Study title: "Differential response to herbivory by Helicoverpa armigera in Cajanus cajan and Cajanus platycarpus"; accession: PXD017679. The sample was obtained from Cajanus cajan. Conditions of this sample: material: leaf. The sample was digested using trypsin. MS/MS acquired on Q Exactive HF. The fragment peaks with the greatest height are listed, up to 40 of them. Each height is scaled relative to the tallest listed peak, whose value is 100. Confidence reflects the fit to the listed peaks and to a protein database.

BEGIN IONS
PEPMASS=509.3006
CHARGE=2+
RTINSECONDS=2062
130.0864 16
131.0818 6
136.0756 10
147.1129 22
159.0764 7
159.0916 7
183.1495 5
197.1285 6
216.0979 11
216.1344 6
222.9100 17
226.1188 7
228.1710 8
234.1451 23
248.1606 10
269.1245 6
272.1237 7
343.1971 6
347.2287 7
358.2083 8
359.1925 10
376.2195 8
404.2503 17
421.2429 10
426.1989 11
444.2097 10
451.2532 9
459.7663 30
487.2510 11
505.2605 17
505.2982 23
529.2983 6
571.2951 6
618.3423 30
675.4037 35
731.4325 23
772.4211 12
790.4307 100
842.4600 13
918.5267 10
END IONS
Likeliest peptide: VKDGLTGLSK, 99%
Calculated monoisotopic mass: 1016.5866 Da; Error: +0.0 ppm; Protein: 14 kDa zinc-binding protein (KK1_040554, A0A151R6N3); Position in protein: 61-70; Protein's organism: Cajanus cajan; Precursor neutral mass: 1016.587 Da
Peaks accounted for: 130.0864 = y1-NH3 | 131.0818 = TG-CO internal | 147.1129 = y1 | 159.0764 = TG internal | 216.1344 = y2-H2O | 228.1710 = b2 | 234.1451 = y2 | 343.1971 = b3 | 347.2287 = y3 | 359.1925 = TGLS internal | 404.2503 = y4 | 451.2532 = y9-NH3++ | 459.7663 = y9++ | 505.2982 = y5 | 675.4037 = y7 | 772.4211 = y8-H2O | 790.4307 = y8 | 918.5267 = y9